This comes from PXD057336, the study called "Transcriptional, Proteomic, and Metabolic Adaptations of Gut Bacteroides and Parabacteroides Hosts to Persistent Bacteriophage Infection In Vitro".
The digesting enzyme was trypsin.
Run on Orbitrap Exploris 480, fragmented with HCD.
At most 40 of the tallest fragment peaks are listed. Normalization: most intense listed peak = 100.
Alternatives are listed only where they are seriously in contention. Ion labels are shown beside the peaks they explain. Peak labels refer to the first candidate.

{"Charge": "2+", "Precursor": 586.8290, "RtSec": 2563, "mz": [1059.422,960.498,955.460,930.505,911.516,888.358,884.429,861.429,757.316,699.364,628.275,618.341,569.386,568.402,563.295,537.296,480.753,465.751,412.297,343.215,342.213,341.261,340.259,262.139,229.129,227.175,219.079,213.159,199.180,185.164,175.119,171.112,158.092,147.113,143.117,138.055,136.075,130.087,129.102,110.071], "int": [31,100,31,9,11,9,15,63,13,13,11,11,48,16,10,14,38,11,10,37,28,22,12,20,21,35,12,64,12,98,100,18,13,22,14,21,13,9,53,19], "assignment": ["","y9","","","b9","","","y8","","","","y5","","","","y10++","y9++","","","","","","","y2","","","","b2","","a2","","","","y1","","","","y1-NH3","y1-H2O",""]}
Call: VIVGADKIDDK, secure, 99%
Precursor error: -1.2 ppm
Intensity explained: 45%
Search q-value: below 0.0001
Precursor neutral mass: 1171.643 Da
Stretches of unproven order: G4-D6, K7-D9
Probable second peptide in the scan: IGNMEC(+57.02)AYSK (2+, m/z 586.76): b2 171.112, y5 628.275, y6 757.316, y7 888.358, y9 1059.422